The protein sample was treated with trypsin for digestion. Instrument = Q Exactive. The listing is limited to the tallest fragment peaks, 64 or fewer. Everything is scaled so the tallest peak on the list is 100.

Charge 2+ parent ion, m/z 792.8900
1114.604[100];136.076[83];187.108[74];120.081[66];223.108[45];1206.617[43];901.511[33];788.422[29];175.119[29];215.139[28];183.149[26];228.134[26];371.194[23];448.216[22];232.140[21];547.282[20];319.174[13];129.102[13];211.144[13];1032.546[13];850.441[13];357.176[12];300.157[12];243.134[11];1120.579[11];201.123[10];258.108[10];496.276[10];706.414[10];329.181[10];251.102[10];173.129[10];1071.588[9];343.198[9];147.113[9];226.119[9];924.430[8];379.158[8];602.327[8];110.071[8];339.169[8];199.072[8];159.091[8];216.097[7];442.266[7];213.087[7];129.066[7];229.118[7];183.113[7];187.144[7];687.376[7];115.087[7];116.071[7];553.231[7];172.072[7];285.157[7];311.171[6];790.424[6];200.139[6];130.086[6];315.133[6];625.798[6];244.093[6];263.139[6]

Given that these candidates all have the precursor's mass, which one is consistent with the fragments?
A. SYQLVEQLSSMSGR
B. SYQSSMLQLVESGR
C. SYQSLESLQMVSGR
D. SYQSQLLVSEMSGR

Result: B, SYQSSMLQLVESGR. The counts of b and y ions that match are 6 for A, 12 for B, 7 for C and 6 for D.

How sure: 0.99
Matched peaks: y1 (175.119), y2 (232.140), y3 (319.174), y4 (448.216), y5 (547.282), y7 (788.422), y8 (901.511), y9 (1032.546), y11 (1206.617), b2 (251.102), b3 (379.158), b5 (553.231), a2 (223.108), imm. Y (136.076)